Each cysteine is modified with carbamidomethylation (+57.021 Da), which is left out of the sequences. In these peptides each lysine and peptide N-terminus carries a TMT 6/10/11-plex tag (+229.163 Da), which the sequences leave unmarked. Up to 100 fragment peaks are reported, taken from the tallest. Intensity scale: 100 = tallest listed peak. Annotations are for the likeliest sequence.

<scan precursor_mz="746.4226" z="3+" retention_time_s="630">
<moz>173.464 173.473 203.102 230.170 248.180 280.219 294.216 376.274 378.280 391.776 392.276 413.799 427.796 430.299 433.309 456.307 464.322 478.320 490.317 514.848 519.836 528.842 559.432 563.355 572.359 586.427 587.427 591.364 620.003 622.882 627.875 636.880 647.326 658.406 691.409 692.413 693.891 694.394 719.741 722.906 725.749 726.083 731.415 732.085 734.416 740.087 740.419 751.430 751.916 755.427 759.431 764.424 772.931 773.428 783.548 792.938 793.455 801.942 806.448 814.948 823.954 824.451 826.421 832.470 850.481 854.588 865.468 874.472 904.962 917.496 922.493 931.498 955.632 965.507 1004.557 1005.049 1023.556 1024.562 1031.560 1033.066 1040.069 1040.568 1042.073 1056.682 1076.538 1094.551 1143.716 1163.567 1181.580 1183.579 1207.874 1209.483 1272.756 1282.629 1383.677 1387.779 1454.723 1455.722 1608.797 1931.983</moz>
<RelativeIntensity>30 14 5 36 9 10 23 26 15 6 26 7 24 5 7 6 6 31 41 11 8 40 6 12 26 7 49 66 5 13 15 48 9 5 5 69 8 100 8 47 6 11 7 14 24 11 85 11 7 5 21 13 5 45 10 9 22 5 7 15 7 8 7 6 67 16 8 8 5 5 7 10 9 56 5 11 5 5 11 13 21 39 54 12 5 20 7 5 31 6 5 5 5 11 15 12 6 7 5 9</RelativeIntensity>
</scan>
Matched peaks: 203.102 internal TT | 230.170 intact tag | 294.216 b1^2 | 376.274 y1 | 392.276 b3^2 | 427.796 b4^2 | 478.320 b5^2 | 490.317 y2 | 519.836 b6-H2O^2 | 528.842 b6^2 | 559.432 a1 | 563.355 b7-H2O^2 | 572.359 b7^2 | 587.427 b1 | 591.364 y3 | 627.875 b8-H2O^2 | 636.880 b8^2 | 692.413 y4 | 694.394 b9^2 | 722.906 b10^2 | 740.419 prec-H2O^3 | 764.424 b11-H2O^2 | 773.428 b11^2 | 783.548 b3 | 793.455 y5 | 814.948 b12-H2O^2 | 823.954 b12^2 | 824.451 b12^2 M+1 | 832.470 y6-H2O | 850.481 y6 | 854.588 b4 | 865.468 b13-H2O^2 | 874.472 b13^2 | 922.493 b14-H2O^2 | 931.498 b14^2 | 955.632 b5 | 965.507 y7 | 1056.682 b6 | 1076.538 y8-H2O | 1094.551 y8 | 1143.716 b7 | 1163.567 y9-H2O | 1181.580 y9 | 1272.756 b8 | 1282.629 y10 | 1383.677 y11 | 1387.779 b9 | 1454.723 y12 | 1455.722 y12 M+1
Assignment: KPVATTSEDGTTTNK
Probability: 99%
Modified residues: only the fixed ones
Monoisotopic mass: 2236.2519 Da
Precursor error: -2.7 ppm
Cleavages seen: 13 of 14
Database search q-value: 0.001
From protein: Putative dynein light chain protein (CTHT_0045940, G0S9H8)
Location: 86-100
Taxon: Chaetomium thermophilum
Precursor neutral mass: 2236.246 Da
Specificity: one end was not made by the enzyme

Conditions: The specimen is from Thermochaetoides thermophila. Experimental condition: strain: CGMCC 3.17990; material: mycelium; medium: CCM medium; time: 3 days growth; temperature: 30, 50 and 55 °C mixed in one TMT set; fraction: 2. Protein cleavage by trypsin. For these measurements the instrument was Q Exactive Plus and fragmentation was done by HCD.